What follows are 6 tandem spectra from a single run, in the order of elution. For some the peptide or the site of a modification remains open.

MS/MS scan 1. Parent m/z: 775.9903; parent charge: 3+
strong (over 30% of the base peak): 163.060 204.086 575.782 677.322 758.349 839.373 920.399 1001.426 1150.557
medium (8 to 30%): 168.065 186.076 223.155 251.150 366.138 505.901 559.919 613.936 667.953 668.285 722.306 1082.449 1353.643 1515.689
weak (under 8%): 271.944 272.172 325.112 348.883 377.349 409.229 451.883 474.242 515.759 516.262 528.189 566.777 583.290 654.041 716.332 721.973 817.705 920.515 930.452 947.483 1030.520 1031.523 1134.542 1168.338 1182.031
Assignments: 168.065: HexNAc-2H2O oxonium | 186.076: HexNAc-H2O oxonium | 204.086: HexNAc oxonium | 223.155: a2+ | 251.150: b2+ | 272.172: y2+ | 366.138: HexHexNAc oxonium | 409.229: y3+ | 451.883: Y2+++ | 474.242: Y0++ | 505.901: Y3+++ | 528.189: Hex2HexNAc oxonium | 559.919: Y4+++ | 575.782: Y1++ | 583.290: y5+ | 613.936: Y5+++ | 677.322: Y2++ | 758.349: Y3++ | 839.373: Y4++ | 920.399: Y5++ | 947.483: Y0+ | 1150.557: Y1+ | 1353.643: Y2+ | 1515.689: Y3+
Suggested sequence: HLN(+1378.48)SSHPR 0.90
Error: +0.0 ppm
Precursor neutral mass: 2324.949 Da

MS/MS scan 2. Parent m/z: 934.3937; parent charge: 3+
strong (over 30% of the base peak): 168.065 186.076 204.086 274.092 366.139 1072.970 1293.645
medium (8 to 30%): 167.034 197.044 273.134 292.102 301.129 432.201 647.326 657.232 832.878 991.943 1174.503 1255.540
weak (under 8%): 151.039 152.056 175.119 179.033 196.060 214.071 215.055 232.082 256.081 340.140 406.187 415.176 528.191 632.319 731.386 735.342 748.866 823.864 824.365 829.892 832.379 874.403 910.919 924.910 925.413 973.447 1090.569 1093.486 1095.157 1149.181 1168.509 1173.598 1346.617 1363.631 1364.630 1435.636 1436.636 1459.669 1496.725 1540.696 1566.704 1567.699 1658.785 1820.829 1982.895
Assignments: 168.065: HexNAc-2H2O oxonium | 175.119: y1+ | 186.076: HexNAc-H2O oxonium | 204.086: HexNAc oxonium | 274.092: NeuAc-H2O oxonium | 292.102: NeuAc oxonium | 366.139: HexHexNAc oxonium | 406.187: y3+ | 528.191: Hex2HexNAc oxonium | 647.326: Y1++ | 657.232: HexHexNAcNeuAc oxonium | 735.342: y6+ | 748.866: Y2++ | 829.892: Y3++ | 910.919: Y4++ | 991.943: Y5++ | 1090.569: Y0+ | 1293.645: Y1+ | 1496.725: Y2+ | 1658.785: Y3+ | 1820.829: Y4+ | 1982.895: Y5+
Suggested sequence: KN(+1710.60)ITLDC(+57.02)AR 0.90
Error: +0.5 ppm
Precursor neutral mass: 2800.159 Da

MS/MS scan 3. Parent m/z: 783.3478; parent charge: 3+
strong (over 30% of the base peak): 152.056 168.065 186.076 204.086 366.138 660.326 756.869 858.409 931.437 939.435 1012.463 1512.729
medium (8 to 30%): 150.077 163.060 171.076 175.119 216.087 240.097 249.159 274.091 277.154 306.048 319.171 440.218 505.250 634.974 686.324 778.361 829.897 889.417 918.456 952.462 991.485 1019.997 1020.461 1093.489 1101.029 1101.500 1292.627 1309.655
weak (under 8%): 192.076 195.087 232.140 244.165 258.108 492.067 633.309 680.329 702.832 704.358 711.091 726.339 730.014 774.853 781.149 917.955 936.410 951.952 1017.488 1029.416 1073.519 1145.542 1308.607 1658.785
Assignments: 168.065: HexNAc-2H2O oxonium | 186.076: HexNAc-H2O oxonium | 204.086: HexNAc oxonium | 249.159: a2+ | 277.154: b2+ | 366.138: HexHexNAc oxonium | 440.218: b3+ | 686.324: y6+ | 756.869: Y1++ | 829.897: Y1+Fuc++ | 858.409: Y2++ | 931.437: Y2+Fuc++ | 939.435: Y3++ | 1020.461: Y4++ | 1101.500: Y5++ | 1145.542: b10-H2O+ | 1309.655: Y0+ | 1512.729: Y1+ | 1658.785: Y1+Fuc+
Suggested sequence: YLYLASN(+1038.38)HSNK 0.90
Error: +0.1 ppm
Precursor neutral mass: 2347.022 Da

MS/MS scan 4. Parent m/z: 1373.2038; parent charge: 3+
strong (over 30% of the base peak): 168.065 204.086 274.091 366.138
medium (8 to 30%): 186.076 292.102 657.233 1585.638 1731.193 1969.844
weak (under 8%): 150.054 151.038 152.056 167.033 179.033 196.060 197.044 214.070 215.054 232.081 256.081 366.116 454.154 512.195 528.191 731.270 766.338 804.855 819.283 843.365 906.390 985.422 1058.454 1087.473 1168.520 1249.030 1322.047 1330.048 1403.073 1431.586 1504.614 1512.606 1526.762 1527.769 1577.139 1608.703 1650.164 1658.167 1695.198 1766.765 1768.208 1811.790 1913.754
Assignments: none
Suggested sequence: none found
Precursor neutral mass: 4116.590 Da

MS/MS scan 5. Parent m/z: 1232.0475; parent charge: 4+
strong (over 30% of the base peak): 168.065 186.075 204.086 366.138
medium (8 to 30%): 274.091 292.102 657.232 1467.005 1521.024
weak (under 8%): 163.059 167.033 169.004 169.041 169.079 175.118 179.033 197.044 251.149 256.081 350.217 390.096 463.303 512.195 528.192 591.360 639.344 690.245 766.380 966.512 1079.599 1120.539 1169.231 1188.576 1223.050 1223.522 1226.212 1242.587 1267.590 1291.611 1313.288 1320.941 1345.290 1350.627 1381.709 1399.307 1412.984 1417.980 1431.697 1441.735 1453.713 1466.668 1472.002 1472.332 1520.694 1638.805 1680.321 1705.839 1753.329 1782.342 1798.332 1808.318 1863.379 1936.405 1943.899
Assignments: 168.065: HexNAc-2H2O oxonium | 175.118: y1+ | 186.075: HexNAc-H2O oxonium | 204.086: HexNAc oxonium | 251.149: internal IH | 350.217: b3+ | 366.138: HexHexNAc oxonium | 463.303: b4+ | 512.195: HexHexNAcFuc oxonium | 528.192: Hex2HexNAc oxonium | 591.360: b5+ | 639.344: y5+ | 966.512: b8+ | 1079.599: b9+ | 1120.539: Y1+++ | 1169.231: Y1+Fuc+++ | 1680.321: Y1++ | 1753.329: Y1+Fuc++ | 1943.899: Y4++
Suggested sequence: VIHLQFNNIASITDDTFC(+57.02)KANDTSYIR plus an N-glycan near 1769 Da; its composition is open 0.90
Precursor neutral mass: 4924.161 Da

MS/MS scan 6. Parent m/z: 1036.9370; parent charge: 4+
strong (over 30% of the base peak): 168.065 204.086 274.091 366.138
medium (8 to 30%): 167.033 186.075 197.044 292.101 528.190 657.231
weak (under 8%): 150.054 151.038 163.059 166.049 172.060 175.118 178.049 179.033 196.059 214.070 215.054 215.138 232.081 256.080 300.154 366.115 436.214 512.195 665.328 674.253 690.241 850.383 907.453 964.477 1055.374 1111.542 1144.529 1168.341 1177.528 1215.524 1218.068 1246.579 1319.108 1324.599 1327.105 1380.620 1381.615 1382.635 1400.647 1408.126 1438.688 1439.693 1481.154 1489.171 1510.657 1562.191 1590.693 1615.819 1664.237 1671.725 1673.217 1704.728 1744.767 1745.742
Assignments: 168.065: HexNAc-2H2O oxonium | 175.118: y1+ | 186.075: HexNAc-H2O oxonium | 204.086: HexNAc oxonium | 274.091: NeuAc-H2O oxonium | 292.101: NeuAc oxonium | 300.154: b3+ | 366.138: HexHexNAc oxonium | 436.214: y4+ | 512.195: HexHexNAcFuc oxonium | 528.190: Hex2HexNAc oxonium | 657.231: HexHexNAcNeuAc oxonium | 665.328: b6+ | 907.453: b8+ | 964.477: b9+ | 1111.542: b10+ | 1144.529: Y1++ | 1319.108: Y2+Fuc++ | 1327.105: Y3++ | 1408.126: Y4++ | 1438.688: b13+ | 1439.693: b13+ M+1
Suggested sequence: LDAFFALEGFPTEPN(+2059.73)SSSR 0.90
Error: -0.3 ppm
Precursor neutral mass: 4143.719 Da

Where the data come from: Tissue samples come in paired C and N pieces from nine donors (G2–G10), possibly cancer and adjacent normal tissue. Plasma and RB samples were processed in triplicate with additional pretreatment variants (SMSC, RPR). The protein sample was treated with trypsin for digestion. Fragmentation technique: HCD.